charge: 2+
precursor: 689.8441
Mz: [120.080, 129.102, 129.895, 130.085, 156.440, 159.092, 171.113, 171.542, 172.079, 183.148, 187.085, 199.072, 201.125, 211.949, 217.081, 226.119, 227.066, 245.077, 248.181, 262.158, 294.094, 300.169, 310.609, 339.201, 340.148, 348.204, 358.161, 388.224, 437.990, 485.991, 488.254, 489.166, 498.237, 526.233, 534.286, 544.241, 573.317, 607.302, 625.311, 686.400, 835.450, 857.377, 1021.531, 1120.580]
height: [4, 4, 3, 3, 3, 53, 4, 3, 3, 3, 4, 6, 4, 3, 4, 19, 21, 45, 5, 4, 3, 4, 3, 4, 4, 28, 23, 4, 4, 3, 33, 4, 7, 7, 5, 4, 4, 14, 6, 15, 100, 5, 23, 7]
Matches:
1. EDLWPLHPQLM [firm]
Chemical formula: C64H95N15O17S; Precursor error: -1.1 ppm; Cleavages seen: 5 of 10; Observed mass: 1377.674 Da; Residues whose order the peaks leave open: E1-D2, P5-L6, P8-M11
Assigned peaks: 159.092: W immonium | 217.081: a2 | 226.119: internal-PQ | 227.066: b2-H2O | 245.077: b2 | 300.169: internal-LW | 339.201: internal-PQL | 340.148: b3-H2O | 348.204: internal-PLH | 358.161: b3 | 488.254: y4 | 526.233: b4-H2O | 534.286: internal-WPLH | 544.241: b4 | 573.317: internal-PLHPQ | 625.311: y5 | 686.400: internal-PLHPQL | 835.450: y7 | 1021.531: y8

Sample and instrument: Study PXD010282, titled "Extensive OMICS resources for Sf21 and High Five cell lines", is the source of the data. The study's record names Spodoptera frugiperda and Trichoplusia ni. Conditions of this sample: strain: High Five; material: cells; extract: tryptic peptides, high pH reversed-phase prefractionated; method: MaxQuant Andromeda peak list, HCD FTMS. Protein digestion was performed with trypsin. Note that fragments of known charge are reported as if singly charged.